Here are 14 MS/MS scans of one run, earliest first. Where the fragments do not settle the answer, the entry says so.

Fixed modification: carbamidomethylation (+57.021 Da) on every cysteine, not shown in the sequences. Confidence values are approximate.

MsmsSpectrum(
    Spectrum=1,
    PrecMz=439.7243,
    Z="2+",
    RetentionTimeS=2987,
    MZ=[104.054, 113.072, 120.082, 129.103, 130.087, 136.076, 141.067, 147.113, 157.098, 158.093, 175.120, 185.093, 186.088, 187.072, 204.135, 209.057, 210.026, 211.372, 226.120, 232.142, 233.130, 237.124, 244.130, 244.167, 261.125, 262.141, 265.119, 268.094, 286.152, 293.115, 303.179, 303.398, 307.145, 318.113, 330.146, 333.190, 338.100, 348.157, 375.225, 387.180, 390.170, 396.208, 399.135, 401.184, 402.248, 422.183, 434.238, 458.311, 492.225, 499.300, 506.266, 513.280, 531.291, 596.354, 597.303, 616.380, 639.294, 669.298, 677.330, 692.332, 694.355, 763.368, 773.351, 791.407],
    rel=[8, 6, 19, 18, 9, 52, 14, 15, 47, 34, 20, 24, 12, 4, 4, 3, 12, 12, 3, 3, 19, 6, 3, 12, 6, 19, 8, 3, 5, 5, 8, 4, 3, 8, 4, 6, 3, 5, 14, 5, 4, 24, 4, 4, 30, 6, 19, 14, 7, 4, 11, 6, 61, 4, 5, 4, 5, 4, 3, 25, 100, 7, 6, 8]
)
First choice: SPYEVQR (confidence 99%)
Annotation: Y immonium at 136.076, a2 at 157.098, y1-17 at 158.093, y1 at 175.120, b2 at 185.093, internal PY-28 at 233.130, internal PY at 261.125, internal YE-28 at 265.119, y2-17 at 286.152, internal YE at 293.115, y2 at 303.179, b3-18 at 330.146, b3 at 348.157, internal PYE at 390.170, y6(2+) at 396.208, y3 at 402.248, y4-18 at 513.280, y4 at 531.291, y5-17 at 677.330, y5 at 694.355, y6 at 791.407
Apparently also in the isolation window: NAGEMIDK (2+, m/z 439.21): y1 at 147.113, b2 at 186.088, y2 at 262.141, y3 at 375.225, y4 at 506.266, y6 at 692.332, y7 at 763.368

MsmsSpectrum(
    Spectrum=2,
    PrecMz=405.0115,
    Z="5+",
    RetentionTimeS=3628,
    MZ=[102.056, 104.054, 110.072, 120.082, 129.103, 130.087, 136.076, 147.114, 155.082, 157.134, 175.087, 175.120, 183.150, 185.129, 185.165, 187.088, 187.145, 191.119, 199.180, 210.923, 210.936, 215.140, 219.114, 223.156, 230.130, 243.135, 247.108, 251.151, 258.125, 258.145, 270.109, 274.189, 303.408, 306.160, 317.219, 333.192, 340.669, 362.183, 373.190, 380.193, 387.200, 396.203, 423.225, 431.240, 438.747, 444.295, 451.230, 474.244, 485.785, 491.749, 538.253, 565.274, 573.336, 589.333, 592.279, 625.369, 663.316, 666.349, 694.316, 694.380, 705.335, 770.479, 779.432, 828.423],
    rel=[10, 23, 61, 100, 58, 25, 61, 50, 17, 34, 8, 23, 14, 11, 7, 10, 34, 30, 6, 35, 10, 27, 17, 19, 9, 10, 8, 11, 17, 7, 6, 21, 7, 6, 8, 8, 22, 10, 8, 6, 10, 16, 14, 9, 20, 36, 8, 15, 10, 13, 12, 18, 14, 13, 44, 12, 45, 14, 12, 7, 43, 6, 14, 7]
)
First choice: HIEAHKEHYPLKDFEK (confidence 99%)
Annotation: E immonium at 102.056, H immonium at 110.072, F immonium at 120.082, y1-18 at 129.103, y1-17 at 130.087, Y immonium at 136.076, y1 at 147.114, a2 at 223.156, b2 at 251.151, y2-18 at 258.145, b3-18 at 362.183, b3 at 380.193, y3 at 423.225, y7(2+) at 438.747, b4 at 451.230, b8(2+) at 491.749, y4 at 538.253, y5 at 666.349, y6 at 779.432

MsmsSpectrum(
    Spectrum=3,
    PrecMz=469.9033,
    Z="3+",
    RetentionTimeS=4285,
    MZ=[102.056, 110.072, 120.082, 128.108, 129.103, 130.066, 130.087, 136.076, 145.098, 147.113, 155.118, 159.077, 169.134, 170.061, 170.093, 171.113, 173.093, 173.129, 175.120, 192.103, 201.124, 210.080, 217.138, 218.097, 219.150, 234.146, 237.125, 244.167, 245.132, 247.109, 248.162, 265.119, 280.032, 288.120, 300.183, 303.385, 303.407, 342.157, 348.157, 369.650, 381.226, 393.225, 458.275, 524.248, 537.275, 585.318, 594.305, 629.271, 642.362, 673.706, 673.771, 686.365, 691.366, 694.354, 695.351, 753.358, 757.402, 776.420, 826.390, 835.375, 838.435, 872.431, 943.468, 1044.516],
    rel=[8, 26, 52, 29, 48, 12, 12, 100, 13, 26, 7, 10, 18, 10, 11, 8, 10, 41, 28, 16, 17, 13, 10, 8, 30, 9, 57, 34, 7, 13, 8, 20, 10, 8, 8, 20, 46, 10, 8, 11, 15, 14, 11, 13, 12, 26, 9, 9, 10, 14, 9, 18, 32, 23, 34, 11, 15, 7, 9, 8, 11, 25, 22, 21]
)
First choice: VTYTADATGFHPK (confidence 99%)
Annotation: H immonium at 110.072, F immonium at 120.082, y1-18 at 129.103, y1-17 at 130.087, Y immonium at 136.076, y1 at 147.113, a2 at 173.129, b2 at 201.124, y2 at 244.167, internal TAD at 288.120, internal GFH at 342.157, y3 at 381.226, y5 at 585.318, y6 at 686.365, y7 at 757.402, y8 at 872.431, y9 at 943.468, y10 at 1044.516

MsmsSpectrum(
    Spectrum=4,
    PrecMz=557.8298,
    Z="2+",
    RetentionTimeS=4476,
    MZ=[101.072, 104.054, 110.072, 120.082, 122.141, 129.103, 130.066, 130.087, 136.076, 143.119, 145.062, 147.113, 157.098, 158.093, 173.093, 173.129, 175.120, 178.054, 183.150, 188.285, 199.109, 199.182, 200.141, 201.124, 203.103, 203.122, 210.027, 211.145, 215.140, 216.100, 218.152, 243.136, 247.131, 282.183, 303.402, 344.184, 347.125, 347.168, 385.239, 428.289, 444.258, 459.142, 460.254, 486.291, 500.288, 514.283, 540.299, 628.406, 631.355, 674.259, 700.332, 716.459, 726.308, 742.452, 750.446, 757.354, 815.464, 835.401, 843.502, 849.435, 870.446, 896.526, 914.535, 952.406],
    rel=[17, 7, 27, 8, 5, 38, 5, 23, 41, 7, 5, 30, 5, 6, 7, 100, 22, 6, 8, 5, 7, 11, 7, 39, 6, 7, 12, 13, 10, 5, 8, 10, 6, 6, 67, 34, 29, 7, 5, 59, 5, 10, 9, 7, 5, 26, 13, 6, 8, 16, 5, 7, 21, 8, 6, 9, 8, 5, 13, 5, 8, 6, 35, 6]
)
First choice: TVATNSIPLAK (confidence 99%)
Annotation: y1-18 at 129.103, y1-17 at 130.087, y1 at 147.113, a2 at 173.129, y2-18 at 200.141, b2 at 201.124, y2 at 218.152, internal PLA at 282.183, y4 at 428.289, y6 at 628.406, y7 at 742.452, y8 at 843.502, y9-18 at 896.526, y9 at 914.535

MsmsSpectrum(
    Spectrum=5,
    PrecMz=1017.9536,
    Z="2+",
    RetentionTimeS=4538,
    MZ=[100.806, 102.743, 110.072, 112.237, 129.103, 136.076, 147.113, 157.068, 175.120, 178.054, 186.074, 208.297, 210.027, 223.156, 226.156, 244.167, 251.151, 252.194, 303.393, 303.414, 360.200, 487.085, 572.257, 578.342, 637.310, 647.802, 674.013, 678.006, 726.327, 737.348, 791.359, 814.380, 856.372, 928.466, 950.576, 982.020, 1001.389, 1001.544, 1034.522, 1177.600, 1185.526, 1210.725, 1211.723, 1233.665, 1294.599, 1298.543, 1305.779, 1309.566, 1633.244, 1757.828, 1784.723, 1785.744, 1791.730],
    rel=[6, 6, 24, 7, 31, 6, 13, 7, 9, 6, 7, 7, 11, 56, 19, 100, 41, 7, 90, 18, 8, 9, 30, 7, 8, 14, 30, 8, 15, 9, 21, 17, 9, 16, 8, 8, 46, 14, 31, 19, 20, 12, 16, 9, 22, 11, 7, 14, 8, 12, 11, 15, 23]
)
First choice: HISCEVCDPTVTGGYDPK (confidence 90%)
Annotation: H immonium at 110.072, y1-18 at 129.103, Y immonium at 136.076, y1 at 147.113, a2 at 223.156, y2-18 at 226.156, y2 at 244.167, b2 at 251.151, b6 at 726.327, y7 at 737.348, b8 at 1001.389, y10 at 1034.522, b11 at 1298.543, y12 at 1309.566, y16 at 1784.723, b16 at 1791.730

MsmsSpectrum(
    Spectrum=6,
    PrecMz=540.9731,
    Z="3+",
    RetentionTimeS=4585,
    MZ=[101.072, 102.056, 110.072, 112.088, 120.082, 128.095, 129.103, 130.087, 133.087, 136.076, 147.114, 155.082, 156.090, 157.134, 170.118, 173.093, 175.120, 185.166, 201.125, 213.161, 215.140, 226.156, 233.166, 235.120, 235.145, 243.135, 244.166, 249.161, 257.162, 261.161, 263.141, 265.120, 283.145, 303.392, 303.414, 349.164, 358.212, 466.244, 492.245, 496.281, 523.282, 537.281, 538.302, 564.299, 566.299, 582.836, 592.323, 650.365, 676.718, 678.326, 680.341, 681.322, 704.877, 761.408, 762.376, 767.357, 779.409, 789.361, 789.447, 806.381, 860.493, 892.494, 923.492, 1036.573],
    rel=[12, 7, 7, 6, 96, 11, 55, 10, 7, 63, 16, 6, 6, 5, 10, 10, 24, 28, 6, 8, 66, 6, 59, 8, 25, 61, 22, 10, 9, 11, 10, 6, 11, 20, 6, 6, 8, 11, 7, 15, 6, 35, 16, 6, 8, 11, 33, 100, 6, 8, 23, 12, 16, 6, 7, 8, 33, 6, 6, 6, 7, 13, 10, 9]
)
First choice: VIAKDTALKDFANSK (confidence 90%)
Annotation: F immonium at 120.082, y1-18 at 129.103, y1-17 at 130.087, y1 at 147.114, a2 at 185.166, b2 at 213.161, y5 at 566.299, y6 at 681.322, y13(2+) at 704.877

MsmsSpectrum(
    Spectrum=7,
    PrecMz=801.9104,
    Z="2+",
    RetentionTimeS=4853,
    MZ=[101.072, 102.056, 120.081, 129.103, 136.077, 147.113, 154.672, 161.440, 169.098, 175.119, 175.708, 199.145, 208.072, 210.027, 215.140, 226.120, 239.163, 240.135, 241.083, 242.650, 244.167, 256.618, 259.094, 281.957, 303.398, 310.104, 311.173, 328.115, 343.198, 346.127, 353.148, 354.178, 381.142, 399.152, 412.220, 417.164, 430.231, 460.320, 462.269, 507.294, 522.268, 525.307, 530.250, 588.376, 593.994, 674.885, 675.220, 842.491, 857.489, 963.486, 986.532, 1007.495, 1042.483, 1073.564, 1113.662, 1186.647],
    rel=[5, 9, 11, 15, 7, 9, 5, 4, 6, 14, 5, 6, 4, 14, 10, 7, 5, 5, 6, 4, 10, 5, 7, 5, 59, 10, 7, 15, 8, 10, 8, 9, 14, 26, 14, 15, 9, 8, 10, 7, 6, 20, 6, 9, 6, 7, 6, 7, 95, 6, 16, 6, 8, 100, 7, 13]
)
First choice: EESAISEPAQVSSIR (confidence 90%)
Annotation: Q immonium at 101.072, a1 at 102.056, internal PA at 169.098, y1 at 175.119, b2-18 at 241.083, b2 at 259.094, b3-18 at 328.115, b3 at 346.127, b4-18 at 399.152, b4 at 417.164, y4 at 462.269, b5 at 530.250, y8 at 857.489, y9 at 986.532, b10 at 1042.483, y10 at 1073.564, y11 at 1186.647

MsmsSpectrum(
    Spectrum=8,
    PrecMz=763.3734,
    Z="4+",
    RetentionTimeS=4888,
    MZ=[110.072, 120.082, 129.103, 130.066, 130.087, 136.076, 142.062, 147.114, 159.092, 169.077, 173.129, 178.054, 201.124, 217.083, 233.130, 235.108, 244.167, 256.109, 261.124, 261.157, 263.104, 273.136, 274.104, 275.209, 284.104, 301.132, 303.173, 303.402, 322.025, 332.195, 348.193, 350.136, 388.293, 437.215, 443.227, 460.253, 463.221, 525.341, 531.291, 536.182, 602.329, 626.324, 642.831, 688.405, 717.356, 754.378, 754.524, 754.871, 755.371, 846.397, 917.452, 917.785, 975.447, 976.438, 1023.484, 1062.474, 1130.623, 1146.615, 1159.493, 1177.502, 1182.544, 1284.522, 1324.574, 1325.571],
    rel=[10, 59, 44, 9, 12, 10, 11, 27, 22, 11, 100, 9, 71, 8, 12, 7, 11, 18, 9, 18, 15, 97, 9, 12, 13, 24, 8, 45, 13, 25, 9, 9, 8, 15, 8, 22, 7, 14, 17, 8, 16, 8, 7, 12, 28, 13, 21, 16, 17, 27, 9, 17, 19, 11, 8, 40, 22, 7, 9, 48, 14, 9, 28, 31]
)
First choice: NWPYCDGSHGEHNKQTGDNVGPIVIKK (confidence 60%)
Annotation: H immonium at 110.072, y1-18 at 129.103, y1-17 at 130.087, Y immonium at 136.076, y1 at 147.114, W immonium at 159.092, a2 at 273.136, internal TGD at 274.104, y2 at 275.209, b2-17 at 284.104, b2 at 301.132, y3 at 388.293, internal PYCD at 536.182, y7 at 754.524, y25(3+) at 917.452, y25(3+) isotope at 917.785, b21(2+) at 1177.502
Apparently also in the isolation window: SLFDSEEDAAQANK (2+, m/z 762.85): b2 at 201.124, y2 at 261.157, y3 at 332.195, b3 at 348.193, y4 at 460.253, b4 at 463.221, y5 at 531.291, y6 at 602.329, y7 at 717.356, y8 at 846.397, y9 at 975.447, y10 at 1062.474, y12 at 1324.574

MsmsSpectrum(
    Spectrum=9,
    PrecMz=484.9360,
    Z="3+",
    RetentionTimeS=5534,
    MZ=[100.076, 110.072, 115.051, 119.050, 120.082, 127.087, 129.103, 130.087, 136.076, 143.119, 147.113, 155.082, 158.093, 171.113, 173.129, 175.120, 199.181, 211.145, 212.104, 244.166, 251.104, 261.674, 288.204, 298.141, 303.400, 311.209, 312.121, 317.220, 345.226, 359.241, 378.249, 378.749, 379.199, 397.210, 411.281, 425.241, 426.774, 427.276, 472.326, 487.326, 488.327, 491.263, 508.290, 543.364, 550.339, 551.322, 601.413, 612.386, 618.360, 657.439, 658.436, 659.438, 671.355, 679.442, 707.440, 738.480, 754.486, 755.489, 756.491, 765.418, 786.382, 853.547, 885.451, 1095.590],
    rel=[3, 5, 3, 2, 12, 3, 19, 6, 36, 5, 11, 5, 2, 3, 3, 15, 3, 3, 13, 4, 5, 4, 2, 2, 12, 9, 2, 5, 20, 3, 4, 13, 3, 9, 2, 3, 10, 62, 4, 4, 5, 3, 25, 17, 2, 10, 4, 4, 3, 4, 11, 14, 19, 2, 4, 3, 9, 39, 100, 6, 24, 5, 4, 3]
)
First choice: QTKPLVDYYGLR (confidence 99%)
Annotation: Y immonium at 136.076, y1-17 at 158.093, y1 at 175.120, b2-18 at 212.104, y2 at 288.204, y3 at 345.226, internal PLVD at 425.241, y4-17 at 491.263, y4 at 508.290, b5-18 at 550.339, b5-17 at 551.322, y5 at 671.355, b7-17 at 765.418, y6 at 786.382, y7 at 885.451, y9 at 1095.590

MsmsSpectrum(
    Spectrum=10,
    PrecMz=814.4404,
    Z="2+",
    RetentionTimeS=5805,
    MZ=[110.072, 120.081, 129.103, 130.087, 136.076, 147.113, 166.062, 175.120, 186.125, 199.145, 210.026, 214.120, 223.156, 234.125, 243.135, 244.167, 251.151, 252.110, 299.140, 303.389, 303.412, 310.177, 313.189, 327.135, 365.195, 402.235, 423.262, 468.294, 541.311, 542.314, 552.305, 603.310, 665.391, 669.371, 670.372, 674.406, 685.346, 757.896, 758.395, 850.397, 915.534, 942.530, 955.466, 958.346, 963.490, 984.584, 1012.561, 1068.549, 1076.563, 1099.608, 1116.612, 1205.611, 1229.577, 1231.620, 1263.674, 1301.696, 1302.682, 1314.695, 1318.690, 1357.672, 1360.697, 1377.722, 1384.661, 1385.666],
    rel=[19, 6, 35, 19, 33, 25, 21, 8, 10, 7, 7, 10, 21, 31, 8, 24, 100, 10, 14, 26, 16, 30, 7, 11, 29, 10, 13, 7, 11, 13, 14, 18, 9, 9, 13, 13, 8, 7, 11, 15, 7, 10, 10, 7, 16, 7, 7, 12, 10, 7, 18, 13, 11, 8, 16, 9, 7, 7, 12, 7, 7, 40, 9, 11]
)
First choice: LHNFSNHLIELYK (confidence 99%)
Annotation: H immonium at 110.072, F immonium at 120.081, y1-18 at 129.103, y1-17 at 130.087, Y immonium at 136.076, y1 at 147.113, a2 at 223.156, internal IE at 243.135, b2 at 251.151, internal HN at 252.110, y2 at 310.177, b3 at 365.195, y3 at 423.262, y4 at 552.305, b10(2+) at 603.310, y5 at 665.391, y12(2+) at 757.896, y12(2+) isotope at 758.395, b7 at 850.397, y7 at 915.534, b8 at 963.490, b9 at 1076.563, y9 at 1116.612, b10 at 1205.611, y10 at 1263.674, b11 at 1318.690, y11-17 at 1360.697, y11 at 1377.722

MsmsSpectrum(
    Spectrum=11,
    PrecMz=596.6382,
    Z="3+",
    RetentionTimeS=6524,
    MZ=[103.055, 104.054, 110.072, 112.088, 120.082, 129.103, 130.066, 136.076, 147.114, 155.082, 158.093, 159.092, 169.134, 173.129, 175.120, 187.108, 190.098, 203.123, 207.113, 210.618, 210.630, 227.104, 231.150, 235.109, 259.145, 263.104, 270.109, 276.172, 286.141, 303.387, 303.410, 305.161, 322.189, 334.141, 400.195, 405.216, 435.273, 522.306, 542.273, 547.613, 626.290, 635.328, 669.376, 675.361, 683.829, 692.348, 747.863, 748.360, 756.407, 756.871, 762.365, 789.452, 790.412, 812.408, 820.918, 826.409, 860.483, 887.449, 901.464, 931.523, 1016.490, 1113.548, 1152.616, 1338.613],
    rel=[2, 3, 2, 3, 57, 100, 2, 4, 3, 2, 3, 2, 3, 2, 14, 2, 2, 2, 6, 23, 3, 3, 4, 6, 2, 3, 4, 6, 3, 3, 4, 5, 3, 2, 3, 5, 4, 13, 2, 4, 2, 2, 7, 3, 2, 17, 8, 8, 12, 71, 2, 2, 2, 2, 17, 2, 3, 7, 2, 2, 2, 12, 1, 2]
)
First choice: FKENRPEMSFSIFR (confidence 99%)
Annotation: M immonium at 104.054, R-17 immonium at 112.088, F immonium at 120.082, y1-17 at 158.093, y1 at 175.120, internal SF-28 at 207.113, internal PE at 227.104, internal SF at 235.109, b2-17 at 259.145, b2 at 276.172, y2-17 at 305.161, y2 at 322.189, internal ENR at 400.195, b3 at 405.216, y3 at 435.273, y4 at 522.306, y13(3+) at 547.613, y10(2+) at 635.328, y5 at 669.376, b5 at 675.361, y11-17(2+) at 683.829, y11(2+) at 692.348, y12-18(2+) at 747.863, y12-17(2+) at 748.360, y6 at 756.407, y12(2+) at 756.871, y13-17(2+) at 812.408, y13(2+) at 820.918, y7 at 887.449, b7 at 901.464, y8 at 1016.490, y9 at 1113.548

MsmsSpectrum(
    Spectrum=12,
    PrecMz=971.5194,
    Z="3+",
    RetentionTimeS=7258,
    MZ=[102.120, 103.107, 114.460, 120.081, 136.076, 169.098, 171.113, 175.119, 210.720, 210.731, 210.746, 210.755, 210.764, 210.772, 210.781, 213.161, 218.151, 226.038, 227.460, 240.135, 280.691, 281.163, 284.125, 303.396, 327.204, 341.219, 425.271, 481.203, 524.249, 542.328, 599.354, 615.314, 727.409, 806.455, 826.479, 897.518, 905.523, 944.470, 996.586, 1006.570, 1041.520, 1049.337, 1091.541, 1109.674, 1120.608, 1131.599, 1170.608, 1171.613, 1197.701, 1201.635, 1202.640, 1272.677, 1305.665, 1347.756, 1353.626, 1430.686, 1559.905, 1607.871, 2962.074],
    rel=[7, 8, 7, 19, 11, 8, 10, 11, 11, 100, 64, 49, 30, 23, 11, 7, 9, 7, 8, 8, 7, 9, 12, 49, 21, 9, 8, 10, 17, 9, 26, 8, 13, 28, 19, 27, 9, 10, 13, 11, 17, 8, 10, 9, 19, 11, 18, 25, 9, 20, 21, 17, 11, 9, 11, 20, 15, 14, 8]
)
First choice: SQGKDVSIEFLTPADQSLVAVQGPQVAK (confidence 90%)
Annotation: F immonium at 120.081, y2 at 218.151, internal PAD at 284.125, y5 at 542.328, y6 at 599.354, b6 at 615.314, y7 at 727.409, y8 at 826.479, y9 at 897.518, b9 at 944.470, y10 at 996.586, b10 at 1091.541, y11 at 1109.674, b12 at 1305.665, y16 at 1607.871

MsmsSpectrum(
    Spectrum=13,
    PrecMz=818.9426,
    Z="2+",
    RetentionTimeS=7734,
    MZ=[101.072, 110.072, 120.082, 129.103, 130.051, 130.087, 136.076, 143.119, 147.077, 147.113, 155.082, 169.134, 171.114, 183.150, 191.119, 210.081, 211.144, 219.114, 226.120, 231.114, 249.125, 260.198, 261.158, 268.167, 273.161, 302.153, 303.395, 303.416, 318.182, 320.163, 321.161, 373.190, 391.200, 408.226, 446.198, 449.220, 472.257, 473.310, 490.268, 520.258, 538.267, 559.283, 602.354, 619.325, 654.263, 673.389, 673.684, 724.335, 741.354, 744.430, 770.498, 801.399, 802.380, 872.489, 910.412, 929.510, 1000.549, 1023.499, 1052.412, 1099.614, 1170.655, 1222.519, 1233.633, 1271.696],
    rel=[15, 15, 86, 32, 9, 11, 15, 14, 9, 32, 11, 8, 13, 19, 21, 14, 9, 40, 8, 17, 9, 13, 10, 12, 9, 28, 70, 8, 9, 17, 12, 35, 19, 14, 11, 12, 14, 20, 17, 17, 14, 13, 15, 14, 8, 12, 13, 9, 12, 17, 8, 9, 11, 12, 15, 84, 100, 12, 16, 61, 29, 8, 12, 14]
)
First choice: FAFTAVAGQAAENVLK (confidence 99%)
Annotation: Q immonium at 101.072, F immonium at 120.082, y1-18 at 129.103, y1-17 at 130.087, internal AV-28 at 143.119, y1 at 147.113, internal AV at 171.114, a2 at 191.119, b2 at 219.114, internal FT-18 at 231.114, internal FT at 249.125, y2 at 260.198, internal AFT-18 at 302.153, internal AFT at 320.163, internal AFTA at 391.200, b4-18 at 449.220, y4 at 473.310, b5-18 at 520.258, b5 at 538.267, y5 at 602.354, b6-18 at 619.325, y6 at 673.389, y7 at 744.430, y8 at 872.489, y9 at 929.510, y10 at 1000.549, y11 at 1099.614, y12 at 1170.655, y13 at 1271.696

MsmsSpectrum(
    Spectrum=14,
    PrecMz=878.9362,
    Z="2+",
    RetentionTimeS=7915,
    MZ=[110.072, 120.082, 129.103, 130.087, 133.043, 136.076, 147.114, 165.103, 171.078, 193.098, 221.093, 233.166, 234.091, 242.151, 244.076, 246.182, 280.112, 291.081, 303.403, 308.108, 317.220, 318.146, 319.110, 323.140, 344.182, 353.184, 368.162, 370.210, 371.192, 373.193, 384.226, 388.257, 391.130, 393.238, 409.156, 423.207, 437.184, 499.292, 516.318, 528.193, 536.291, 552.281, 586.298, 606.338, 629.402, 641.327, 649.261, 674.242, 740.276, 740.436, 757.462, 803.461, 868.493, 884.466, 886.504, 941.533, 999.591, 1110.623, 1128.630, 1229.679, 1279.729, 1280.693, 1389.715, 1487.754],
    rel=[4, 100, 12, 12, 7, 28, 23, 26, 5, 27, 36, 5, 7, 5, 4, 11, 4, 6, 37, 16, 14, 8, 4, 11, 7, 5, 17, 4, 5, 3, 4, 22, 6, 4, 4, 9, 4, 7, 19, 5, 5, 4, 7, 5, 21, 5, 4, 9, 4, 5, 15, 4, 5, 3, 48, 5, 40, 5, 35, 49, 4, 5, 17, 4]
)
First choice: GYFCTEIEQLQAAVK (confidence 99%)
Annotation: F immonium at 120.082, y1-18 at 129.103, y1-17 at 130.087, C(cam) immonium at 133.043, Y immonium at 136.076, y1 at 147.114, a2 at 193.098, b2 at 221.093, internal QL at 242.151, y2 at 246.182, internal FC-28 at 280.112, internal FC at 308.108, y3 at 317.220, internal TEI at 344.182, internal IEQ-18 at 353.184, b3 at 368.162, internal QLQ at 370.210, internal IEQ at 371.192, internal LQAA at 384.226, y4 at 388.257, internal CTE at 391.130, internal FCT at 409.156, y5-17 at 499.292, y5 at 516.318, b4 at 528.193, y11-18(2+) at 606.338, y6 at 629.402, b6-18 at 740.276, y7-17 at 740.436, y7 at 757.462, y8-18 at 868.493, y8 at 886.504, y9 at 999.591, y10-18 at 1110.623, y10 at 1128.630, y11 at 1229.679, y12 at 1389.715

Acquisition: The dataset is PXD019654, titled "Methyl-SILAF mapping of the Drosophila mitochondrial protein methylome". The biological material was derived from Drosophila melanogaster. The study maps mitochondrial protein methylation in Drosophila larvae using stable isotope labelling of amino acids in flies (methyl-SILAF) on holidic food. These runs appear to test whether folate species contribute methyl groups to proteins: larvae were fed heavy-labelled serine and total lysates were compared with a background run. Proteolysis was carried out with trypsin. Precursor fragmentation: HCD.